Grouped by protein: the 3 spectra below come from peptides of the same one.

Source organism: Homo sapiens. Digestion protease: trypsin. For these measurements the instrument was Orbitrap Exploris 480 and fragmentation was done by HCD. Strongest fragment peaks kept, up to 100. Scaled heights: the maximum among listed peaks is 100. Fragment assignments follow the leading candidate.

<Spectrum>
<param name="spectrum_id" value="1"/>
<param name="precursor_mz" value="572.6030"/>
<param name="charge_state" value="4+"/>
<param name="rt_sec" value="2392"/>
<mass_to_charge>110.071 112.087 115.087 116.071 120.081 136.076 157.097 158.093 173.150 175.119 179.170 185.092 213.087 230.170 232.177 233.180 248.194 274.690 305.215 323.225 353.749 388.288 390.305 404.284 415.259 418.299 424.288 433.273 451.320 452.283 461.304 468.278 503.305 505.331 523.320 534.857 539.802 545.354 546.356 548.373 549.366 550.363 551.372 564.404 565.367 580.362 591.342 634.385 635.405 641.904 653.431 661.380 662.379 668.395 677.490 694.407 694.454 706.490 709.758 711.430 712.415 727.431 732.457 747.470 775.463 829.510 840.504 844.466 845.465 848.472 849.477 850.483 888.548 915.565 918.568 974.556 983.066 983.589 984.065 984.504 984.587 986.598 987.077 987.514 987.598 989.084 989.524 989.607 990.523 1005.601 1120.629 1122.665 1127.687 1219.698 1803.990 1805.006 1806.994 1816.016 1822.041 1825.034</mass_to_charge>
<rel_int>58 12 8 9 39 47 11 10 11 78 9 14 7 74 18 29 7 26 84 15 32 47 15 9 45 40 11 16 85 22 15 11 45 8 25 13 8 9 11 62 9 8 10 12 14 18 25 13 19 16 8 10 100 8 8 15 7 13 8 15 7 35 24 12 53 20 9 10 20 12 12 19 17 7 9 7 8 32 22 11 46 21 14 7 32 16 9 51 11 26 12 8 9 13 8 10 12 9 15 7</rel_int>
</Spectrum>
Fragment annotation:
175.119 → y1 +R
706.490 → y3 +VK(tmtpro)
353.749 → y3++
918.568 → y5 +PD
1005.601 → y6 +S
503.305 → y6++
1120.629 → y7 +D
1219.698 → y8 +V
452.283 → b1 +(tmtpro)-F
523.320 → b2 +A
534.857 → b4++ +LK(tmtpro)
641.904 → b6++ +VD
158.093 → y1-NH3
987.598 → y6-H2O
424.288 → a1
112.087 → immonium R-NH3
120.081 → immonium F
305.215 → cleaved tag
Best candidate: (tmtpro)-FALK(tmtpro)VDSPDVK(tmtpro)R
Certainty: very strong
Other possibilities: none in contention

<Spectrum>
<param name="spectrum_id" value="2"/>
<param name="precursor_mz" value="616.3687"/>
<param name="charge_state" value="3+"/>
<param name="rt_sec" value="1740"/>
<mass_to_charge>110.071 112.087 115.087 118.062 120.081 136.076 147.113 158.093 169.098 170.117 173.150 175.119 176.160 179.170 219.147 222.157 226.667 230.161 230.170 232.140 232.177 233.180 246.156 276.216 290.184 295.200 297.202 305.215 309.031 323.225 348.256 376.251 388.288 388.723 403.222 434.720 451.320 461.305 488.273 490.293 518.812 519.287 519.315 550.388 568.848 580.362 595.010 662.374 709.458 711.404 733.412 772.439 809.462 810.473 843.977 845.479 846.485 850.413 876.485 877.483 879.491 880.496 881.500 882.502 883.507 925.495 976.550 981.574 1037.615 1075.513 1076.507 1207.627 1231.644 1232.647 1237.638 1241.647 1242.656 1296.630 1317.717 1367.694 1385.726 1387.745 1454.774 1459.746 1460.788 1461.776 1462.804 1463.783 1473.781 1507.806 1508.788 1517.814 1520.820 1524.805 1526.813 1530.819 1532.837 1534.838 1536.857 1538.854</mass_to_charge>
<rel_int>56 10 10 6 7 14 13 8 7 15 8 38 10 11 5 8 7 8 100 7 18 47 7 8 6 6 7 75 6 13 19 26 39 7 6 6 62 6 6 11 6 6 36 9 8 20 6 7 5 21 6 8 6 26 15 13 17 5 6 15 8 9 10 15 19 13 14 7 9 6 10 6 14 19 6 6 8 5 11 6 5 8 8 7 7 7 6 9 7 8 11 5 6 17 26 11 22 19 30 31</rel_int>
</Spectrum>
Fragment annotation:
451.320 → y1 +K(tmtpro)
580.362 → y2 +E
711.404 → y3 +M
810.473 → y4 +V
925.495 → y5 +D
376.251 → b1 +(tmtpro)-A
490.293 → b2 +N
1037.615 → b4 +K(tmtpro)D
519.315 → b4++
568.848 → b5++ +V
348.256 → a1
305.215 → cleaved tag
Best candidate: (tmtpro)-ANK(tmtpro)DVMEK(tmtpro)
Certainty: very strong
Other possibilities: none in contention

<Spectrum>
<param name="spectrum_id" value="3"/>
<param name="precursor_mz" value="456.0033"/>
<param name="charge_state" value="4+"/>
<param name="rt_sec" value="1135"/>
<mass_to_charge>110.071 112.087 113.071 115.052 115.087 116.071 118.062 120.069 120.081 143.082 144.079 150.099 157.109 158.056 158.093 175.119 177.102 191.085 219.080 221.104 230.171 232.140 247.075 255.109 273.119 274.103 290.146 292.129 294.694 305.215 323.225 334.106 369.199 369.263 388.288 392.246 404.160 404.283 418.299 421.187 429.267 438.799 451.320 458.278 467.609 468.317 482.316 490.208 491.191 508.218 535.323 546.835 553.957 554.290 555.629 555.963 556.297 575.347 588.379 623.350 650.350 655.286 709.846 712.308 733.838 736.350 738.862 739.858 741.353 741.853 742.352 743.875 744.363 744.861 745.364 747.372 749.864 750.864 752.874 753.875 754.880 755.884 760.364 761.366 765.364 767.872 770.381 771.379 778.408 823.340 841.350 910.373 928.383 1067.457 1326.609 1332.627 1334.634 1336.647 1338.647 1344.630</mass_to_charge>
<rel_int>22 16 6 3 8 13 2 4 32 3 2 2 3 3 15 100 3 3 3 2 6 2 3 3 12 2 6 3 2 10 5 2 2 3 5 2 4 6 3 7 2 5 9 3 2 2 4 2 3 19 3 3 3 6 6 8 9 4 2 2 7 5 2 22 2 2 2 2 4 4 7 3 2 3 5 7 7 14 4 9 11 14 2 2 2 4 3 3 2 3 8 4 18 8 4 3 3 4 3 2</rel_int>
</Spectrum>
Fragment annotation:
175.119 → y1 +R
290.146 → y2 +D
421.187 → y3 +M
508.218 → y4 +S
655.286 → y5 +F
712.308 → y6 +G
841.350 → y7 +E
928.383 → y8 +S
369.263 → b1++ +(tmtpro)-K(tmtpro)
467.609 → b7+++
157.109 → y1-H2O
158.093 → y1-NH3
273.119 → y2-NH3
404.160 → y3-NH3
490.208 → y4-H2O
491.191 → y4-NH3
823.340 → y7-H2O
910.373 → y8-H2O
1067.457 → y9-NH3
438.799 → b2-NH3++
482.316 → b3-NH3++
546.835 → b4-NH3++
575.347 → b5-NH3++
191.085 → SM-CO internal
219.080 → SM internal
247.075 → MD internal
274.103 → SEG internal
292.129 → GFS internal
334.106 → SMD internal
112.087 → immonium R-NH3
120.081 → immonium F
305.215 → cleaved tag
Best candidate: (tmtpro)-K(tmtpro)RSEGFSMDR
Certainty: very strong
Other possibilities: none in contention

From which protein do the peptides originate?
Hepatoma-derived growth factor-related protein 2 (HDGFL2, Q7Z4V5).

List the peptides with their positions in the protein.
KRSEGFSMDR (452-461), FALKVDSPDVKR (484-495), ANKDVMEK (531-538).

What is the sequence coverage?
The covered part amounts to 30 of 671 residues (4%).